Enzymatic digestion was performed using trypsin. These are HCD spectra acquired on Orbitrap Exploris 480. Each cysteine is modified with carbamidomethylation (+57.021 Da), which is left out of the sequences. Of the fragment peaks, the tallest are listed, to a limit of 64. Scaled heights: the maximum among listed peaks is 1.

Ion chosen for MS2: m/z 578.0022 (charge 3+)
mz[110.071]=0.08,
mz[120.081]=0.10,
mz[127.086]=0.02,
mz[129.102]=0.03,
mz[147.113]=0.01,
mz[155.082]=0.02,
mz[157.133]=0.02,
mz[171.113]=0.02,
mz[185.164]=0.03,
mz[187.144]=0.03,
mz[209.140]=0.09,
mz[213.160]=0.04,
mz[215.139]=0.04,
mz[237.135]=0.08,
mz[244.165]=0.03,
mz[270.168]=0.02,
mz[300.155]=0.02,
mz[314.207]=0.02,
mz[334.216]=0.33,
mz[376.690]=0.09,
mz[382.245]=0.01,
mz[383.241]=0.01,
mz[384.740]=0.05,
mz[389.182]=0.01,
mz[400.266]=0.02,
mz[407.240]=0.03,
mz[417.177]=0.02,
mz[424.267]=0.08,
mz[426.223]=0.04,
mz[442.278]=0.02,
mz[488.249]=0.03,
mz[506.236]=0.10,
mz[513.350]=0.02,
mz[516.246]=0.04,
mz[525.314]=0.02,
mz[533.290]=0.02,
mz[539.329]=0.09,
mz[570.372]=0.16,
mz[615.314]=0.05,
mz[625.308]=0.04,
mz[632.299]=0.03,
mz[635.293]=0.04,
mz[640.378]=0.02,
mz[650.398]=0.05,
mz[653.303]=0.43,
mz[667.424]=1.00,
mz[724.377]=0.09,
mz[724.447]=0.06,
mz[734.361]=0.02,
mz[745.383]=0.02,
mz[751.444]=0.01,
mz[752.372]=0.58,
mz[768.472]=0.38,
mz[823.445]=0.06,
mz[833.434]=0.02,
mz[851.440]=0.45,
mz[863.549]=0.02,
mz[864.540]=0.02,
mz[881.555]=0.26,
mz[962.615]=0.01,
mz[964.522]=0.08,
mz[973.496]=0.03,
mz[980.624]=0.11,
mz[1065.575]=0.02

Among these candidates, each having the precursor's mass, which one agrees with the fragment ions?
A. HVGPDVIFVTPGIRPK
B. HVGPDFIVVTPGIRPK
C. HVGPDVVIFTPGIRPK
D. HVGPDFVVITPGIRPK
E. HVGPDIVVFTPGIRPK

Answer: D, HVGPDFVVITPGIRPK.

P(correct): 0.99
Annotation: 147.113: y1, 244.165: y2, 400.266: y3, 513.350: y4, 570.372: y5, 667.424: y6, 334.216: y6++, 768.472: y7, 384.740: y7++, 881.555: y8, 980.624: y9, 237.135: b2, 506.236: b5, 653.303: b6, 752.372: b7, 376.690: b7++, 851.440: b8, 426.223: b8++, 964.522: b9, 1065.575: b10, 533.290: b10++, 129.102: y1-H2O, 383.241: y3-NH3, 650.398: y6-NH3, 751.444: y7-NH3, 863.549: y8-H2O, 962.615: y9-H2O, 635.293: b6-H2O, 734.361: b7-H2O, 833.434: b8-H2O, 209.140: a2, 625.308: a6, 724.377: a7, 823.445: a8, 127.086: internal GP-CO, 155.082: internal GP, 171.113: internal GI, 185.164: internal VI-CO, 187.144: internal IT-CO, 213.160: internal VI, 215.139: internal IT, 314.207: internal VIT, 417.177: internal GPDF, 424.267: internal PGIR, 110.071: immonium H, 120.081: immonium F